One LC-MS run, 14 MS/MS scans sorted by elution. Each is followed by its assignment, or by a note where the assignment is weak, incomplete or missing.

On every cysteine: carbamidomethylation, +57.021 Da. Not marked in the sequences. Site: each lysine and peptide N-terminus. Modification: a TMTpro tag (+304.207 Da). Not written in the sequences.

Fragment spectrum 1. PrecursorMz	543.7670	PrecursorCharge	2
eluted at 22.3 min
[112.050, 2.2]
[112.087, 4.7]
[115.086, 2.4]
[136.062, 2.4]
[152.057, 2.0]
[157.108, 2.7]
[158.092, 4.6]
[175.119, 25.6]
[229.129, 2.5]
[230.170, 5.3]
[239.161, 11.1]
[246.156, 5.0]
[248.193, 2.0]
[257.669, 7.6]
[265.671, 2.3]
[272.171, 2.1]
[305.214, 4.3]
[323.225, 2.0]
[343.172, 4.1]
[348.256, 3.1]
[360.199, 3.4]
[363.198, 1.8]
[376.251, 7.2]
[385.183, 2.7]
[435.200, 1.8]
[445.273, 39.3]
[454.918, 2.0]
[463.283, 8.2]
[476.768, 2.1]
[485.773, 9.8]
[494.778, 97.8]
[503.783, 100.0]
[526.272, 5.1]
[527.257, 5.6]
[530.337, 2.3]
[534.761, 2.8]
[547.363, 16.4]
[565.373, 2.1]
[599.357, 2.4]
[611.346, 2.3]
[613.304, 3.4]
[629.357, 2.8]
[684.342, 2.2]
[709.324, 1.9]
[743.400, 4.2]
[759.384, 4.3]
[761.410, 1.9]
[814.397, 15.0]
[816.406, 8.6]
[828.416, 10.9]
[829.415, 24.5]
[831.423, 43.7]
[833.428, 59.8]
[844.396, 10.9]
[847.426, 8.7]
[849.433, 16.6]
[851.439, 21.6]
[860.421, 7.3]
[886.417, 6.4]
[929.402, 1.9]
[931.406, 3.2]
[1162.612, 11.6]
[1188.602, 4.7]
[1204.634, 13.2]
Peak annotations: 112.087: immonium R-NH3, 157.108: y1-H2O, 158.092: y1-NH3, 175.119: y1, 229.129: y2-NH3, 246.156: y2, 305.214: whole tag, 343.172: y3-NH3, 348.256: a1, 360.199: y3, 376.251: b1, 445.273: b2-H3PO4, 494.778: precursor-H3PO4++, 526.272: y5-H2O, 527.257: y5-NH3, 534.761: precursor-H2O++, 613.304: y6-H3PO4, 629.357: b4-H3PO4, 709.324: b4-H2O, 743.400: b5-H3PO4
Top hit: AS[Phospho]PSNAR
Conf.: 70%
Lower-ranked matches: ASPS[Phospho]NAR (5%)

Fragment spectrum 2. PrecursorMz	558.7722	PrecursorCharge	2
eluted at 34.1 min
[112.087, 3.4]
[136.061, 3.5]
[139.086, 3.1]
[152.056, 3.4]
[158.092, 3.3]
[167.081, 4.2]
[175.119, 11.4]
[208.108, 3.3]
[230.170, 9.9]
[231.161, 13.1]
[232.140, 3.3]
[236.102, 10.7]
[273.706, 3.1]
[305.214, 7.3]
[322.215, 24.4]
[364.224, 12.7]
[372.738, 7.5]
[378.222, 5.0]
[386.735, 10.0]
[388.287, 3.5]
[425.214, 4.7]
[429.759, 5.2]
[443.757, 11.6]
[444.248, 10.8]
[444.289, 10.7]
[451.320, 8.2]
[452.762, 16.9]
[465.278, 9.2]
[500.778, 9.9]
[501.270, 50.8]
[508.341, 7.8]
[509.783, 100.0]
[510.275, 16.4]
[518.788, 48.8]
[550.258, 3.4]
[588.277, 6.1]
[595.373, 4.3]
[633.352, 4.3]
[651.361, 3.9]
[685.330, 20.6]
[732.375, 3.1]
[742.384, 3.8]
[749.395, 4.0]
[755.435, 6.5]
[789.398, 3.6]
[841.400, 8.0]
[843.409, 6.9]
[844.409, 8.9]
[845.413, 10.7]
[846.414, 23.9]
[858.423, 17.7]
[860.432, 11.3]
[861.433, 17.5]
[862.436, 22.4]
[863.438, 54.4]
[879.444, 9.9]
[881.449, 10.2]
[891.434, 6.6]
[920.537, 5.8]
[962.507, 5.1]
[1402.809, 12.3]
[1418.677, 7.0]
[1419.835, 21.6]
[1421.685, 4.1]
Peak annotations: none
Top hit: no reliable match

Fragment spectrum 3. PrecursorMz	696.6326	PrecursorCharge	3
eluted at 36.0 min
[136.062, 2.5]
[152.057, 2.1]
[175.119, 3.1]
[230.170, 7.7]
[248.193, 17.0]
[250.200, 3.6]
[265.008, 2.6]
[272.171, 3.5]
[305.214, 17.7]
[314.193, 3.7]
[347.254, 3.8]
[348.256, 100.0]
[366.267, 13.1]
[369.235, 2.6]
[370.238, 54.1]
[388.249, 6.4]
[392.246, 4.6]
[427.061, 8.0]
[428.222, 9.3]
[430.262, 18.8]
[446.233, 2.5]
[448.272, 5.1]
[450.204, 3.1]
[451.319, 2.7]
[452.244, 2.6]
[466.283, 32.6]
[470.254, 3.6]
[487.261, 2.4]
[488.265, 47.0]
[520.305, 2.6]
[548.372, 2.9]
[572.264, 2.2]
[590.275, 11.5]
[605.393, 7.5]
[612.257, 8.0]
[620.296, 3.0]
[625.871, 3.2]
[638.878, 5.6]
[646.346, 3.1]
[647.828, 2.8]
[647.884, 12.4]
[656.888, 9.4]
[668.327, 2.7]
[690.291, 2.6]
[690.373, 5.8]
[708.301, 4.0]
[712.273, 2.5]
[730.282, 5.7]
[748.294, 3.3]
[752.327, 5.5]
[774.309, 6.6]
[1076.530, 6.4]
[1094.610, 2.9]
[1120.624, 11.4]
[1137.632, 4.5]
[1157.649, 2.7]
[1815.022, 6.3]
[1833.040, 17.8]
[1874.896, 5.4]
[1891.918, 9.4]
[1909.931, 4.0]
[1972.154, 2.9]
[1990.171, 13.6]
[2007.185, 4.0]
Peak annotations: none
Top hit: not identified

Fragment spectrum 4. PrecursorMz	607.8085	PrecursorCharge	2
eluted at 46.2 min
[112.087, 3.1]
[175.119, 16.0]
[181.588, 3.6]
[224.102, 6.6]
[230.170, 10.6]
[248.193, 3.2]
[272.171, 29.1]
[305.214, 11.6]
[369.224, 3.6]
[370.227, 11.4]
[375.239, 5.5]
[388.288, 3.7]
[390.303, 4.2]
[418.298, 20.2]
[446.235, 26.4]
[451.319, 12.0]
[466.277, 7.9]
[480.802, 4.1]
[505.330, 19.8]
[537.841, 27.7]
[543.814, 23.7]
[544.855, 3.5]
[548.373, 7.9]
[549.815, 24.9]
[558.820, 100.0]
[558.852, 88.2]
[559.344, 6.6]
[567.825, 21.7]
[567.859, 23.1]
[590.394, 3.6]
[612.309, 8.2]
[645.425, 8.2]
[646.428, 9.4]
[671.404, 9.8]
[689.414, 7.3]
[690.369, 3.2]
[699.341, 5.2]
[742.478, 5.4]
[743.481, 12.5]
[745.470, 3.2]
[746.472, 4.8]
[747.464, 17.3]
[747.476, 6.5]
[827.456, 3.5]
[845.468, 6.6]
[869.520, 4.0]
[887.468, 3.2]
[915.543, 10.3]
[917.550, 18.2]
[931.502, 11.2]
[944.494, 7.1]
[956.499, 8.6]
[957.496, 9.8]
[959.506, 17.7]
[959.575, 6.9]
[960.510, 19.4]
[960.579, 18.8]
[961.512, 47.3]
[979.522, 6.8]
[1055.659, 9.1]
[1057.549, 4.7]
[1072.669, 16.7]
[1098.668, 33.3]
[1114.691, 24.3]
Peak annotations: 112.087: immonium R-NH3, 175.119: y1, 272.171: y2, 305.214: whole tag, 390.303: a1, 418.298: b1, 505.330: b2, 558.820: precursor-H3PO4++, 612.309: y6-H3PO4, 671.404: b4-H2O, 689.414: b4, 699.341: y7-H3PO4, 845.468: b6-H3PO4
Top hit: LSPSSS[Phospho]PR
Conf.: 50%
Lower-ranked matches: LSPS[Phospho]SSPR (20%)

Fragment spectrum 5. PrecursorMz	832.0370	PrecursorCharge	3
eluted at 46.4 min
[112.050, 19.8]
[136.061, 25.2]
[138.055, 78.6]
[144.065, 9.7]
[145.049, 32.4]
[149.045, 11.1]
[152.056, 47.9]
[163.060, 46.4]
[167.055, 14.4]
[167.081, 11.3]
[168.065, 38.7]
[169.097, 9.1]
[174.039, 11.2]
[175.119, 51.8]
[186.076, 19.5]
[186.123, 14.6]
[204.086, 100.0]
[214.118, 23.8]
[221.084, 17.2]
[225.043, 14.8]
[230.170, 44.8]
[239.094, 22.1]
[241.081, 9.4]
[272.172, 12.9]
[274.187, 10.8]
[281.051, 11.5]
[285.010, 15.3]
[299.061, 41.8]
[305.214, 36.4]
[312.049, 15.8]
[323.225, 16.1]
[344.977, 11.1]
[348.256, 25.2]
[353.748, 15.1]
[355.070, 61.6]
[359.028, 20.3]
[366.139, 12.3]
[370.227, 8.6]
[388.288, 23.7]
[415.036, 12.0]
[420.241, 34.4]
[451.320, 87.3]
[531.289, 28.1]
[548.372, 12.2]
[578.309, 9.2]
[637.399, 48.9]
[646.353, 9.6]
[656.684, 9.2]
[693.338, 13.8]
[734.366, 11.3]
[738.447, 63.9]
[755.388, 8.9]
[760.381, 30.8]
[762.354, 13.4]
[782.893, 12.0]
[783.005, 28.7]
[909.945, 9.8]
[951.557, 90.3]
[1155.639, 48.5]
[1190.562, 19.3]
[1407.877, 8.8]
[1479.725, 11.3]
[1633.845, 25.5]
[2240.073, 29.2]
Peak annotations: none
Top hit: unknown

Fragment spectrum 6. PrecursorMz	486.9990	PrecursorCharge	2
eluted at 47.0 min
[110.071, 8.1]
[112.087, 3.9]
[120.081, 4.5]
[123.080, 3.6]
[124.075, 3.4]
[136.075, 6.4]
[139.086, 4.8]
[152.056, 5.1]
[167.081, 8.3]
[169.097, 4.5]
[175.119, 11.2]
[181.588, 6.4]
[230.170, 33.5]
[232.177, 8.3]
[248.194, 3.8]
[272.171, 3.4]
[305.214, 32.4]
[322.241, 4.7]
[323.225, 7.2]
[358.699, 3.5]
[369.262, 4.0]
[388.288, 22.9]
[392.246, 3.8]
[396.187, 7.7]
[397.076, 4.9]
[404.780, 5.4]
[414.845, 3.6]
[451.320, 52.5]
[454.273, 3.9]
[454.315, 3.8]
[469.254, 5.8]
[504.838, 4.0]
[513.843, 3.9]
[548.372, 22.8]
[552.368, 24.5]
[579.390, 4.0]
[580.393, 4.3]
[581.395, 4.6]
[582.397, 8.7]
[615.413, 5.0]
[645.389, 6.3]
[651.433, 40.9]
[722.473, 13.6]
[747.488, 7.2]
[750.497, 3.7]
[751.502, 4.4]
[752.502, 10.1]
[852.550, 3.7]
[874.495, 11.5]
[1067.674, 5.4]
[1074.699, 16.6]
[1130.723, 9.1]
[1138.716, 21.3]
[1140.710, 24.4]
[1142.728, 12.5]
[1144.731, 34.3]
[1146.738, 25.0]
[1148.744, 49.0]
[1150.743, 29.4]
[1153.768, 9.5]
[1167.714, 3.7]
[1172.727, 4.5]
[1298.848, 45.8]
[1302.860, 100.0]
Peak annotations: none
Top hit: unassigned

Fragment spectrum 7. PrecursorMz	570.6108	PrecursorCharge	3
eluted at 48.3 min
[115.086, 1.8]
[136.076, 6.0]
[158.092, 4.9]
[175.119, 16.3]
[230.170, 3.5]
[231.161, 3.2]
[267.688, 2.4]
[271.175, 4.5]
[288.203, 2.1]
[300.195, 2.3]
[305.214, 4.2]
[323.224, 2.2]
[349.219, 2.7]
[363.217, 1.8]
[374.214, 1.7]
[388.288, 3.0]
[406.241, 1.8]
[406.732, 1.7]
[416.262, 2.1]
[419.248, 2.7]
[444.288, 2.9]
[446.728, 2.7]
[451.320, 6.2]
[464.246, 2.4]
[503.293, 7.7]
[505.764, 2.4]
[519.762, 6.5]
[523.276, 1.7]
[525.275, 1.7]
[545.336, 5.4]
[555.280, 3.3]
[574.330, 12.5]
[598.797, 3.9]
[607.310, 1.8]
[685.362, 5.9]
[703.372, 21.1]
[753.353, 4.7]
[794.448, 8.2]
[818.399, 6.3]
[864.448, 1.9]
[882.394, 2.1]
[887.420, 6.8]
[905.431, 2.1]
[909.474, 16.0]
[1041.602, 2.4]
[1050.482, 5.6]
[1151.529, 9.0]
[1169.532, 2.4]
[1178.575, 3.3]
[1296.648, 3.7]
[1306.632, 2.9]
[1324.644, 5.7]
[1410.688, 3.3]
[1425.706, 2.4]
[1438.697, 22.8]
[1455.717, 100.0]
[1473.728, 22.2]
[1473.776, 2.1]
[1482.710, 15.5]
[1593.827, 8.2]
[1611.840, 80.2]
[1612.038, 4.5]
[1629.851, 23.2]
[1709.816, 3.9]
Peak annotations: 136.076: immonium Y, 158.092: y1-NH3, 175.119: y1, 231.161: b1++, 271.175: y2-NH3, 288.203: y2, 305.214: whole tag, 363.217: b3++, 416.262: y3, 503.293: y4, 519.762: b6-H3PO4++, 545.336: b2-NH3, 555.280: b7-H3PO4++, 574.330: y5, 598.797: b8-H3PO4++, 685.362: y6-H2O, 703.372: y6, 794.448: b4-H3PO4, 818.399: y7, 887.420: y8-H3PO4, 909.474: b5-H3PO4, 1050.482: y9-H3PO4, 1151.529: y10-H3PO4, 1324.644: b9-H3PO4, 1709.816: precursor
Top hit: RTYS[Phospho]DEASQLR
Conf.: 98%
Intensity explained: 33%
Taxon: Mus musculus

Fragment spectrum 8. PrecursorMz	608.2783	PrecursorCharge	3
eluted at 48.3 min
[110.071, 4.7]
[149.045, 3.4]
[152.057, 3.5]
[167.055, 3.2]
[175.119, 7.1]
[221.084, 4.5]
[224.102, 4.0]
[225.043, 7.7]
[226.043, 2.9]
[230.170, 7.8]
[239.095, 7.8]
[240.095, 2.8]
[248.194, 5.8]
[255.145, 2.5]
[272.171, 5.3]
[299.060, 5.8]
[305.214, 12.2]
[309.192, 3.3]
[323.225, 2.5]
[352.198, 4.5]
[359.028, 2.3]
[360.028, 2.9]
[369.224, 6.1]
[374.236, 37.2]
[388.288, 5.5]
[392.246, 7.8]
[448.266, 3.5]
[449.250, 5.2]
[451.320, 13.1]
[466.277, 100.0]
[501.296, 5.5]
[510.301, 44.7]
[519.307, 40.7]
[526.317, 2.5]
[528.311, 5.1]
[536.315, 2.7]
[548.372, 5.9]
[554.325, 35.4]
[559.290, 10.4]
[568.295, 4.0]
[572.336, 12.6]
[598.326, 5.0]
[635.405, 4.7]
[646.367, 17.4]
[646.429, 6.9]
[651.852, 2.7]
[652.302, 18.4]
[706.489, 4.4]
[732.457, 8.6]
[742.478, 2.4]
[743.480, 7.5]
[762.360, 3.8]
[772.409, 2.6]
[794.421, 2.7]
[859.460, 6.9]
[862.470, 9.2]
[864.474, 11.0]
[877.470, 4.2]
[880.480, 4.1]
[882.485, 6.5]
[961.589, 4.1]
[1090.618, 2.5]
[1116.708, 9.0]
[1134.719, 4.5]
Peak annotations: none
Top hit: no confident match

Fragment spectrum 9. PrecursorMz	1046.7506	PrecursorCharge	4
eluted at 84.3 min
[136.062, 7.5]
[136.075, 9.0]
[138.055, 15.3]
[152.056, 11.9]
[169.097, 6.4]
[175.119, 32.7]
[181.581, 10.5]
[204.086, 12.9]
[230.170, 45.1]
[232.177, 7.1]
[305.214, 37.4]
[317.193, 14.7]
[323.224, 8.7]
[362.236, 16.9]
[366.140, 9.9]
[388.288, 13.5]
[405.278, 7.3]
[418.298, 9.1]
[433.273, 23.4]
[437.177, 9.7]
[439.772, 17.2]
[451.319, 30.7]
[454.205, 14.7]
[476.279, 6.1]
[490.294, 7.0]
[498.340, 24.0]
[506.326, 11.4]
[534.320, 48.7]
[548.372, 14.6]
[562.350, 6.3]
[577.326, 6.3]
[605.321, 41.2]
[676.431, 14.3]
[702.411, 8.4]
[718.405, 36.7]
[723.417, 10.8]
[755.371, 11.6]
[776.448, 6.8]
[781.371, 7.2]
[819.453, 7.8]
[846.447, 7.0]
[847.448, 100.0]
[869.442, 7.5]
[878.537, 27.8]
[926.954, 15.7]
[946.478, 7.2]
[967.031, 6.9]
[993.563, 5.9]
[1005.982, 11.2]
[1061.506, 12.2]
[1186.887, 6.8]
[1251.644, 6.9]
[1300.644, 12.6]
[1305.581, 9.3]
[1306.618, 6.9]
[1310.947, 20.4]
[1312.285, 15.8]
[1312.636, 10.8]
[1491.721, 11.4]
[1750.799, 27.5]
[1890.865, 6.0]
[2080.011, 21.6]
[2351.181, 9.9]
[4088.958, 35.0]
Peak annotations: 136.075: immonium Y, 175.119: y1, 305.214: whole tag, 362.236: b1, 454.205: internal PGNNA, 476.279: b2, 498.340: y4, 577.326: a3, 605.321: b3, 718.405: b4, 819.453: a5, 847.448: b5, 967.031: y15-H3PO4++, 1300.644: b10, 2351.181: y19-H3PO4
Top hit: GNEIEPGNNAYGSQSDTDASELTSEESKS[Phospho]PLIR
Conf.: 60%
Lower-ranked matches: GNEIEPGNNAYGSQSDTDASELTSEES[Phospho]KSPLIR (10%); GNEIEPGNNAYGSQSDTDAS[Phospho]ELTSEESKSPLIR (5%)

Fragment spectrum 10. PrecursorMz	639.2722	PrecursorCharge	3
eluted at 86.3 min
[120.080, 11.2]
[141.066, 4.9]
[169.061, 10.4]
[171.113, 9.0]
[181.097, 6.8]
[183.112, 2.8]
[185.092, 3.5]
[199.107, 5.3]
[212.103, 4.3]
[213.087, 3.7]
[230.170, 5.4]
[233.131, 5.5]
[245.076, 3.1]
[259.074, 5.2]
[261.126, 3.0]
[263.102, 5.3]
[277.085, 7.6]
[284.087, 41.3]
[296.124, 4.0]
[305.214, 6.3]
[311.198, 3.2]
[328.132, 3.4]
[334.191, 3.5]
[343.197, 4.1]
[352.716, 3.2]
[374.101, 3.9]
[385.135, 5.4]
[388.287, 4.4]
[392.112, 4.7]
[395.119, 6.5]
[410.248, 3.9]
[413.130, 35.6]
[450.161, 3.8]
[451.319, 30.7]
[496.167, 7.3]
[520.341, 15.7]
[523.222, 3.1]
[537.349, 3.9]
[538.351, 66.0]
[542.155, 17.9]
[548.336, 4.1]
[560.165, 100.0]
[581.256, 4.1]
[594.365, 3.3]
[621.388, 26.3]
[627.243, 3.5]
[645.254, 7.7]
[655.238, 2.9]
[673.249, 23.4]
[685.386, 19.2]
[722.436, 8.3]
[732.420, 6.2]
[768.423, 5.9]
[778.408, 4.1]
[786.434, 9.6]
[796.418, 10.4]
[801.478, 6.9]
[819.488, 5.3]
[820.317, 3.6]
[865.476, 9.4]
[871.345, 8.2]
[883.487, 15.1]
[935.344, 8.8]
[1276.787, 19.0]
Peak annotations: none
Top hit: unidentified

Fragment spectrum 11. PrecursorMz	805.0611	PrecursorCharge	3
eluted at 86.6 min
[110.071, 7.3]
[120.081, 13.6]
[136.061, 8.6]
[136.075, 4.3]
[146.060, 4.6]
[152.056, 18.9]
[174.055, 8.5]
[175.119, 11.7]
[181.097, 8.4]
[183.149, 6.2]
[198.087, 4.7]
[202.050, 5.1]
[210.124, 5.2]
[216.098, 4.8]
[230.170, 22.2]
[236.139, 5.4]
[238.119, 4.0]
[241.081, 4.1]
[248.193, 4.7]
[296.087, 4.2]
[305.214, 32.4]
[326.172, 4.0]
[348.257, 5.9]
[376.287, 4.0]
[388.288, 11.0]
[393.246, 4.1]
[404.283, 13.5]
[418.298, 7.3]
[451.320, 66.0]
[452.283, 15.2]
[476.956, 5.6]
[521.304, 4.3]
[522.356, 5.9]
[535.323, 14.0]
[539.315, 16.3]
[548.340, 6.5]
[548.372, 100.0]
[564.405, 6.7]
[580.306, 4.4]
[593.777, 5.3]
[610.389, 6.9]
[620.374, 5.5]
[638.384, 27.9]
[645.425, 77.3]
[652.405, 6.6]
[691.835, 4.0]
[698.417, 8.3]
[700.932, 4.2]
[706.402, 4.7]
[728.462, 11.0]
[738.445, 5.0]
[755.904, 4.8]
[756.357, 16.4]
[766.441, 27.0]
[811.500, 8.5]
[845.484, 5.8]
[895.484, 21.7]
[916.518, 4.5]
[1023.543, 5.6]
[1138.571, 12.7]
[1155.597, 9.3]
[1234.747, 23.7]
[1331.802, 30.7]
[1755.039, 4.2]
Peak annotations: none
Top hit: none found

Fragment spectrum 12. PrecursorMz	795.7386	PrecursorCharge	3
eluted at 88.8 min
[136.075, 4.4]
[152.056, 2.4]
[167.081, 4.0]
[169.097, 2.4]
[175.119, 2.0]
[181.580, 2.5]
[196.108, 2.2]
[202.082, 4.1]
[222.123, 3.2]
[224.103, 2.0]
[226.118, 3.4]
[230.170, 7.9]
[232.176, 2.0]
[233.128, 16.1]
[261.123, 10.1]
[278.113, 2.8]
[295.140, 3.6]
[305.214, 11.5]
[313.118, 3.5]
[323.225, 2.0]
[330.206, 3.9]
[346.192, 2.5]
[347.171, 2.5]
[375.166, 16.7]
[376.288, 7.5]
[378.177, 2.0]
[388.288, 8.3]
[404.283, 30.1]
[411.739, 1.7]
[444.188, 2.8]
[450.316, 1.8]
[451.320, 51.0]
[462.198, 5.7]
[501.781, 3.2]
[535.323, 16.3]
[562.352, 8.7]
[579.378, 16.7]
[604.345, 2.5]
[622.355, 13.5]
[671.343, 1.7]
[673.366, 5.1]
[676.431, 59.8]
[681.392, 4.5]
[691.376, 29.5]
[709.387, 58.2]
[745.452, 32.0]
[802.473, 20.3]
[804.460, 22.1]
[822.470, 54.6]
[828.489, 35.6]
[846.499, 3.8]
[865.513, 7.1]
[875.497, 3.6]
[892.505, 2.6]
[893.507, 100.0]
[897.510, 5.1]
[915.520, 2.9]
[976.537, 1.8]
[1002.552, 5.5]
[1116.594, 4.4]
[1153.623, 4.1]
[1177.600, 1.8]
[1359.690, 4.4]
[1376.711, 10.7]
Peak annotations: 136.075: immonium Y, 169.097: internal AP, 202.082: internal NS, 226.118: internal PQ, 233.128: internal PY-CO, 261.123: internal PY, 278.113: internal YN, 305.214: whole tag, 330.206: y3-NH3++, 375.166: internal PYN, 376.288: a1, 404.283: b1, 451.320: y1, 462.198: internal PYNS, 535.323: b2, 562.352: y2-NH3, 579.378: y2, 604.345: b3-H2O, 622.355: b3, 676.431: y3, 681.392: a4, 691.376: b4-H2O, 709.387: b4, 745.452: y4-H3PO4, 804.460: b5-H2O, 822.470: b5, 846.499: y5-H3PO4, 865.513: a6, 875.497: b6-H2O, 893.507: b6, 1153.623: b8
Top hit: VMSSLAPYNSSTS[Phospho]PQK
Conf.: 95%
Intensity explained: 79%
Taxon: Mus musculus

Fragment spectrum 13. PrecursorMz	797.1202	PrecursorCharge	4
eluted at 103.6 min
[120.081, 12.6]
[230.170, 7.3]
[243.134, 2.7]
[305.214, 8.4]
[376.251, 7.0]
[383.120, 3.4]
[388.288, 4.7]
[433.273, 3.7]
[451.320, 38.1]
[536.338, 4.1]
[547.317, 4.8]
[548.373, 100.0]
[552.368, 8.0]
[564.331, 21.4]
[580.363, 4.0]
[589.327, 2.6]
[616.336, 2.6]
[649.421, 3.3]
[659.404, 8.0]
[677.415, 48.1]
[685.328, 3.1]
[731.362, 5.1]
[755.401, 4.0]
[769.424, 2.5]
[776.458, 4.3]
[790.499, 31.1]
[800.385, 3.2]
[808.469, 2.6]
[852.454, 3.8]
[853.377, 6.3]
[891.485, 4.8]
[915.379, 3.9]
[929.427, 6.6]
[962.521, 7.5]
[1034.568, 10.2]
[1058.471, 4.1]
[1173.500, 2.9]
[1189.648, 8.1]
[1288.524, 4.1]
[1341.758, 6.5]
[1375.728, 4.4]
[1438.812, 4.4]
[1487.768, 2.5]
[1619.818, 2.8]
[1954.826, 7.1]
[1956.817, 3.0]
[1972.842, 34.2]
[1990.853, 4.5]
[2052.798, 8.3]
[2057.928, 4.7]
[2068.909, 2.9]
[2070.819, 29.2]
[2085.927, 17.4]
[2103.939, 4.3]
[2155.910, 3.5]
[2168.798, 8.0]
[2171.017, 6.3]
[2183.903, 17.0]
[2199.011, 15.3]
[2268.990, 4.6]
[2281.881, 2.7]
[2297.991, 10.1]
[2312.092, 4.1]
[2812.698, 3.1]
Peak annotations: none
Top hit: none found

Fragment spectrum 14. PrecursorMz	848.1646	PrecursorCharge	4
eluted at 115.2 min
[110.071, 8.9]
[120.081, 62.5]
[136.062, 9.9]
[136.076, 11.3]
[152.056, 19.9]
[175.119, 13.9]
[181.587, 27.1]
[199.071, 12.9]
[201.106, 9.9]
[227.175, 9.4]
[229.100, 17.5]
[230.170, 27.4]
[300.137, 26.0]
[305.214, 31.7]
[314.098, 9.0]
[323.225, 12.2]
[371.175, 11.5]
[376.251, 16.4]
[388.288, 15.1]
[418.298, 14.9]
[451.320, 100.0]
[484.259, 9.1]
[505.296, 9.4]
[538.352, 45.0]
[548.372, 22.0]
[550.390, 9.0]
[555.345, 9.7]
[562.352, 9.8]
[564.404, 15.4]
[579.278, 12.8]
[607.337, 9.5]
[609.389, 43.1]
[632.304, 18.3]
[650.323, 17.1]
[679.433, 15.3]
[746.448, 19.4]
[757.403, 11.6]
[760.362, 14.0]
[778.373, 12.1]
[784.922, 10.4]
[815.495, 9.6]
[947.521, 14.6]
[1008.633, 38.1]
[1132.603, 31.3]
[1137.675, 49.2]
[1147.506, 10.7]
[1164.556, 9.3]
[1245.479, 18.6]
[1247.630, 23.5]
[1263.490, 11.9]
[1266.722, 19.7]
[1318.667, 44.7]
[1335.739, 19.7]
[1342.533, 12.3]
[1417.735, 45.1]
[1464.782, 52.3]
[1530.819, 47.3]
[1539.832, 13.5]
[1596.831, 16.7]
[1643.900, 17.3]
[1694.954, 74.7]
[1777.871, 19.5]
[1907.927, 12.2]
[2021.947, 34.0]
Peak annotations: none
Top hit: unidentified

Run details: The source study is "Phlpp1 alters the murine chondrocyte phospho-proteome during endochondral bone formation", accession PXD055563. Sample: Mus musculus. Recorded for this sample: material: chondrocytes; extract: phosphopeptide enriched (Fe-NTA); fraction: 09. Proteolytic enzyme: trypsin. For these measurements the instrument was Orbitrap Fusion Lumos.